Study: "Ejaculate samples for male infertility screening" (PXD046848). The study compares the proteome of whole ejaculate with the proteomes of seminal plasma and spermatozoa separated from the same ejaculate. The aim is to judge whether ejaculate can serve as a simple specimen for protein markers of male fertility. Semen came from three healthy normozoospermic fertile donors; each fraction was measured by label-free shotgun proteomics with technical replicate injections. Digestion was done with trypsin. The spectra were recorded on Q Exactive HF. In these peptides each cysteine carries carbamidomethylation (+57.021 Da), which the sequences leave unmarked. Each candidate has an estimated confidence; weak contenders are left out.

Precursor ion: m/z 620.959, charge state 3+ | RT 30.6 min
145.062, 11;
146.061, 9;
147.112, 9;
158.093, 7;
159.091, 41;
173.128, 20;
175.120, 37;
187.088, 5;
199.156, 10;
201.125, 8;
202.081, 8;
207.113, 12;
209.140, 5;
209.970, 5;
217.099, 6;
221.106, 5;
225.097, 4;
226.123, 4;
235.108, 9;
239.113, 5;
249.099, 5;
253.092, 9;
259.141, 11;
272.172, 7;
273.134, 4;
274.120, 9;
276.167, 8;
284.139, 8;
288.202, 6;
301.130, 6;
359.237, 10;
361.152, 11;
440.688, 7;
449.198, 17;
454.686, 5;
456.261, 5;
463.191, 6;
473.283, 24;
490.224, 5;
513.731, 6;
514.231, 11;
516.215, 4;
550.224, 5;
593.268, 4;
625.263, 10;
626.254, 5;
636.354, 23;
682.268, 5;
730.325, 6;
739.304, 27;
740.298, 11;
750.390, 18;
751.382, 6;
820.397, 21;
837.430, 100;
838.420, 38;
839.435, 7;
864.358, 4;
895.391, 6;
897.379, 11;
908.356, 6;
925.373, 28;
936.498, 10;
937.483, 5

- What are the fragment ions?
  145.062 → b2
158.093 → y1-NH3
159.091 → imm W
175.120 → y1
225.097 → internal DH-CO
226.123 → b3-H2O
253.092 → internal DH
273.134 → internal NW-CO
288.202 → y2
301.130 → internal NW
359.237 → y3
361.152 → b7-H2O²⁺
454.686 → b8-NH3²⁺
456.261 → y4-NH3
463.191 → b8²⁺
473.283 → y4
625.263 → b6
636.354 → y5
739.304 → b7
750.390 → y6
820.397 → y7-NH3
837.430 → y7
908.356 → b8-NH3
925.373 → b8
936.498 → y8

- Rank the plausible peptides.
  1) GSVDHENWVSNYNALR	very strong

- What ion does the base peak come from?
  m/z 837.430 is due to y7, that is, the last 7 residues (SNYNALR), charge 1+.

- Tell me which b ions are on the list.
  b2, b6, b7 and b8.

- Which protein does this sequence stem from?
  Soluble calcium-activated nucleotidase 1 (CANT1, Q8WVQ1), residues 255 to 270.

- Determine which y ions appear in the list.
  y1, y2, y3, y4, y5, y6, y7 and y8.